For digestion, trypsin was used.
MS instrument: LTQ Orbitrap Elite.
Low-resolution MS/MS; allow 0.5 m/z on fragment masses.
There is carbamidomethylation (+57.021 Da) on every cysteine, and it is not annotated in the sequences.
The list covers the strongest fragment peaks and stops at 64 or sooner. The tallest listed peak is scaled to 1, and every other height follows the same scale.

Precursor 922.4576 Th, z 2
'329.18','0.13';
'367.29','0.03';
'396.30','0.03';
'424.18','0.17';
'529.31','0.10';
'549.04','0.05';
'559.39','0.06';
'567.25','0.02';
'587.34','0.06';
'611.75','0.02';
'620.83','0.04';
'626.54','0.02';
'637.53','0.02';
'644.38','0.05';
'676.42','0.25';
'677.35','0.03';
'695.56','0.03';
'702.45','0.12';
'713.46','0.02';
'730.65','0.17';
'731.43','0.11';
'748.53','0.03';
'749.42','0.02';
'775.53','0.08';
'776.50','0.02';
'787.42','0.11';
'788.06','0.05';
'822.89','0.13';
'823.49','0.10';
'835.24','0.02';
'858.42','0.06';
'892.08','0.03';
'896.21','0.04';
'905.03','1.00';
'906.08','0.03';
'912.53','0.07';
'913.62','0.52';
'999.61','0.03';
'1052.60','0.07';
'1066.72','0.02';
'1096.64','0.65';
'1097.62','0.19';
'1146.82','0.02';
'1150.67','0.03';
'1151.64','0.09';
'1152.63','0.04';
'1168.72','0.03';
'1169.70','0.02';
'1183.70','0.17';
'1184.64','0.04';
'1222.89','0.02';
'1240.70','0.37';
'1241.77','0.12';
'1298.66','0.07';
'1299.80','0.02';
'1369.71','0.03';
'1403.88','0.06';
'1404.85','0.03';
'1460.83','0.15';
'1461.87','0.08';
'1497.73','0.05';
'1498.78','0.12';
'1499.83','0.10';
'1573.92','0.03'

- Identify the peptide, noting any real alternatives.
  QAALGYGSPSHVFAEGPR (confidence 99%)

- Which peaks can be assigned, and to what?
  329.18 → y_3
367.29 → b_4-17
424.18 → b_5-17
529.31 → y_5
549.04 → y_10^2+
587.34 → b_6-17
620.83 → y_12^2+
644.38 → b_7-17
676.42 → y_6
677.35 → y_6 M+1
702.45 → y_13^2+
748.53 → b_8
775.53 → y_7
776.50 → y_7 M+1
822.89 → y_16^2+
858.42 → y_17^2+
912.53 → y_8
913.62 → precursor-18^2+
999.61 → y_9
1052.60 → b_11-17
1096.64 → y_10
1097.62 → y_10 M+1
1150.67 → b_12-18
1151.64 → b_12-17
1152.63 → b_12-17 M+1
1168.72 → b_12
1169.70 → b_12 M+1
1183.70 → y_11
1184.64 → y_11 M+1
1240.70 → y_12
1241.77 → y_12 M+1
1298.66 → b_13-17
1299.80 → b_13-17 M+1
1369.71 → b_14-17
1403.88 → y_13
1404.85 → y_13 M+1
1460.83 → y_14
1461.87 → y_14 M+1
1497.73 → b_15-18
1498.78 → b_15-17
1499.83 → b_15-17 M+1
1573.92 → y_15

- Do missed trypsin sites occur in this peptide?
  The peptide contains none.

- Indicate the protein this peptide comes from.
  Uncharacterized protein (Tb05.28F8.800, Q57W22), residues 527 to 544.